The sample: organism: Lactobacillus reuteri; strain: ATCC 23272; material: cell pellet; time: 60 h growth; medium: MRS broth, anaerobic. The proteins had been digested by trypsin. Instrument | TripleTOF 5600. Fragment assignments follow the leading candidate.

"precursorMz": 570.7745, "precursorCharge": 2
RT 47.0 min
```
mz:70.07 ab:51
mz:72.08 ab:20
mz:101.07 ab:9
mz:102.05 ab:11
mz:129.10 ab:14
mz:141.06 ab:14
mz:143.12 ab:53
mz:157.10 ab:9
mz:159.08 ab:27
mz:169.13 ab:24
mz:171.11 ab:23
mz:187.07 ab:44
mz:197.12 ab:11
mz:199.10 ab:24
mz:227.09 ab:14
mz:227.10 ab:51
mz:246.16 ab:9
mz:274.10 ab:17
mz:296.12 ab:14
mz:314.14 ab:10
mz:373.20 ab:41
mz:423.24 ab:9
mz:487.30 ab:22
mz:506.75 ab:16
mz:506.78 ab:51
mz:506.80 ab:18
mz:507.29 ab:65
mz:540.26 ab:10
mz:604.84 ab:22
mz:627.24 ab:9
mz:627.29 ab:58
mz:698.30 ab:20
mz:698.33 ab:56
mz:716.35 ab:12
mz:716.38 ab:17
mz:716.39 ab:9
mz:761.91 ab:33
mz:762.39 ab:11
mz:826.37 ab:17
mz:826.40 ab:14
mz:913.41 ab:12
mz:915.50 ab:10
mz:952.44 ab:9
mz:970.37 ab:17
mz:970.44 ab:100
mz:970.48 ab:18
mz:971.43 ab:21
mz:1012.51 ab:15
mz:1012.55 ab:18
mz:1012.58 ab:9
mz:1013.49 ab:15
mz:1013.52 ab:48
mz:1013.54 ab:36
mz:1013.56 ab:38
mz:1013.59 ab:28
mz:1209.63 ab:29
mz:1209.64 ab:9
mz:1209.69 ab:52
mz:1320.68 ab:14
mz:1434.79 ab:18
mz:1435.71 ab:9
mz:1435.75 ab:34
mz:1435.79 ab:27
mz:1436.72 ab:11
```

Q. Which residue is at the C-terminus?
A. That is arginine (R).

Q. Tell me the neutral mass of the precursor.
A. Evaluating 2 × (m/z − 1.00728) gives 1139.534 Da.

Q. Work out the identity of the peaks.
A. 246.16 is y2, 540.26 is y4, 627.29 is y5, 314.14 is y5 2+, 698.33 is y6, 826.40 is y7, 913.41 is y8, 970.44 is y9, 171.11 is b2, 952.44 is y9-H2O, 143.12 is a2, 72.08 is Imm-V, 101.07 is Imm-Q, 971.43 is y9 13C

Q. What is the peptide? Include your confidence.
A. AVGSQASYMAR
How sure: very high, 99%
Further peaks fit a co-eluting peptide: GESPEPVPAKNDQLAR/3 at m/z 569.96, with 187.07 is b2, 274.10 is b3, 487.30 is y4, 716.38 is y6, 915.50 is y8, 1012.55 is y9